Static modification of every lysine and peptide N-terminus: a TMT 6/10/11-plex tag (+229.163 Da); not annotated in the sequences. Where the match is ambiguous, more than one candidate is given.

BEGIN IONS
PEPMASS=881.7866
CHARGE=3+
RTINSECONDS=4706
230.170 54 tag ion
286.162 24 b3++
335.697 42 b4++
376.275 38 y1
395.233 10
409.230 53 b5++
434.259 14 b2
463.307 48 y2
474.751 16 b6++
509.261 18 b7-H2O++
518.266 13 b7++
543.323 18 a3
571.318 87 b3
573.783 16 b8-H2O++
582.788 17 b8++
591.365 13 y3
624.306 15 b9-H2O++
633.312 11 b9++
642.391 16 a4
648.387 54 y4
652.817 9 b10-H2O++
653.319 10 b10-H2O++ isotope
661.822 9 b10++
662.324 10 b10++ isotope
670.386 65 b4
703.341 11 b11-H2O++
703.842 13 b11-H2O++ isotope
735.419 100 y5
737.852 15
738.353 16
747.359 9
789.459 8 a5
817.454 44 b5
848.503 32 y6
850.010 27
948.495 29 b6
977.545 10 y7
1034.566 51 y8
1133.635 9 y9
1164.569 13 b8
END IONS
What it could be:
* FGHVFMSETGTSVGEISGQSK - 99%
Formula: C110[13C]8H185N27[15N]2O37S | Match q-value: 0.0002 | Measured neutral mass: 2642.338 Da | Residues the ladder does not order: F1-G2, T11-S12

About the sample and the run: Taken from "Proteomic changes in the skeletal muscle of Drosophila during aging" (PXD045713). This sample is of Drosophila melanogaster origin. Recorded for this sample: run type: fraction series; strain: w1118; material: thorax (skeletal muscle), male; mixed conditions: age 1 week and 8 weeks; fraction: 2. Protease for the digest: trypsin. Data were collected with HCD fragmentation on Orbitrap Fusion.